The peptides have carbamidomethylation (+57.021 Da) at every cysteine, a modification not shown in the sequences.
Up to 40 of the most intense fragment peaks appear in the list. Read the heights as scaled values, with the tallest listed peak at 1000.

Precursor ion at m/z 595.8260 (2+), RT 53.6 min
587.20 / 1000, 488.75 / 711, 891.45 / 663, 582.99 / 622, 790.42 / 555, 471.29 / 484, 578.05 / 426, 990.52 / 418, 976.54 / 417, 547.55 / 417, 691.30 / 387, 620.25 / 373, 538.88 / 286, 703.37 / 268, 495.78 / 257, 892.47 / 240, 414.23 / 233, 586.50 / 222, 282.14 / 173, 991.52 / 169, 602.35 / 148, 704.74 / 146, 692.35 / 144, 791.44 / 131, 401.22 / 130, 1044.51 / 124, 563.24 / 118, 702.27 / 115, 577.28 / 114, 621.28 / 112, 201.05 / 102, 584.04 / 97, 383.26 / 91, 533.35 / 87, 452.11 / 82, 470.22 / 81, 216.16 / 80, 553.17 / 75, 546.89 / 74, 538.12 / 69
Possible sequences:
1) VTVTSTMGPGIK, probability 0.99
Modified residues: none | Formula: C51H91N13O17S | Monoisotopic mass: 1189.6377 Da | Intensity explained: 52% | Protein match: Large ribosomal subunit protein uL1 (rplA, A0A7W0C0G8) | Measured neutral mass: 1189.637 Da | Peptide ends: one end was not made by the enzyme | Order not shown by the fragments: V1-T2, P9-I11
Fragment assignments: 201.05 is b2, 282.14 is b3-H2O, 383.26 is b4-H2O, 401.22 is b4, 414.23 is y4, 470.22 is b5-H2O, 471.29 is y5, 495.78 is y10^2, 587.20 is precursor-H2O^2, 602.35 is y6, 702.27 is b7-H2O, 703.37 is y7, 790.42 is y8, 791.44 is y8+i, 891.45 is y9, 892.47 is y9+i, 990.52 is y10, 991.52 is y10+i, 1044.51 is b11

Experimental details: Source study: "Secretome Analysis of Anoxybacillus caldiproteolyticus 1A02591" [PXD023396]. The sample material stems from Thermaerobacillus caldiproteolyticus. Experimental condition: strain: 1A02591; material: culture supernatant (secretome); medium: casein medium (0.3% casein, 0.2% yeast extract, artificial seawater, pH 7.5); time: 12 h growth at 55°C; extract: TCA/acetone precipitated proteins, trypsin digest; genome: JAEILW000000000. The protein sample was treated with trypsin for digestion. MS2 spectra: CID, acquired on LTQ Orbitrap Elite. Fragments were measured at unit resolution, so match them within 0.5 m/z.